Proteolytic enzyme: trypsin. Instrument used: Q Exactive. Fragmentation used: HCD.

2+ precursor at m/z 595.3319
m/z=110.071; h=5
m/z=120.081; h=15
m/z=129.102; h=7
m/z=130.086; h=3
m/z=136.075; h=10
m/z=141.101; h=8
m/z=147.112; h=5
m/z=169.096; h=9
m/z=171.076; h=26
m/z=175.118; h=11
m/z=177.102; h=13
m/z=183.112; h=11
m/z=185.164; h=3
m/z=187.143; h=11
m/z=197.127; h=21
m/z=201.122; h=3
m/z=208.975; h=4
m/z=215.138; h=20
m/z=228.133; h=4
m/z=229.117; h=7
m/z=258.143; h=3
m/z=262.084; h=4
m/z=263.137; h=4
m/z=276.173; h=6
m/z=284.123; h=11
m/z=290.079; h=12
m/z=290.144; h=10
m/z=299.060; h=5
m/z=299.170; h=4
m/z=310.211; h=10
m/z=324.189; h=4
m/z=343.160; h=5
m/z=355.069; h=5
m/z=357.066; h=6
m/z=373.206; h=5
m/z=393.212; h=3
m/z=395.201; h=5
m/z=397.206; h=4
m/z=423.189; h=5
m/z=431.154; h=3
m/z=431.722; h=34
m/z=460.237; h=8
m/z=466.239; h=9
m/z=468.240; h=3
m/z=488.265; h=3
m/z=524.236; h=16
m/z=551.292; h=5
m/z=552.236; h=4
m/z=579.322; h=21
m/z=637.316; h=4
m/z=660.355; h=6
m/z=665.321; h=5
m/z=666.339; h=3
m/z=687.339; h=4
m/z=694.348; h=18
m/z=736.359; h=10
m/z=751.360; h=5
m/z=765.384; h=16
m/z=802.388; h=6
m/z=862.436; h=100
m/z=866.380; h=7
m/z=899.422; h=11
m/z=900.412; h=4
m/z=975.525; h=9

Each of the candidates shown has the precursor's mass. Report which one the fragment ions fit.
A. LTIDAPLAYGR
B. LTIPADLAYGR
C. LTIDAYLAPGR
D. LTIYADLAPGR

B, namely LTIPADLAYGR. Matching the b and y ions to the spectrum gives 9 for A, 11 for B, 6 for C and 6 for D.

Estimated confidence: 99%
Peak labels: 862.44 = y8, 431.72 = y8(2+), 579.32 = y5, 197.13 = b2-18, 215.14 = b2, 694.35 = y6, 765.38 = y7, 284.12 = int PAD, 175.12 = y1, 187.14 = a2, 310.21 = b3-18, 136.08 = imm(Y), 466.24 = y4, 169.10 = int PA, 975.53 = y9, 141.10 = int PA-28, 229.12 = int DL, 395.20 = y3, 397.21 = int IPAD, 468.24 = int PADLA, 201.12 = int DL-28, 488.27 = y9(2+)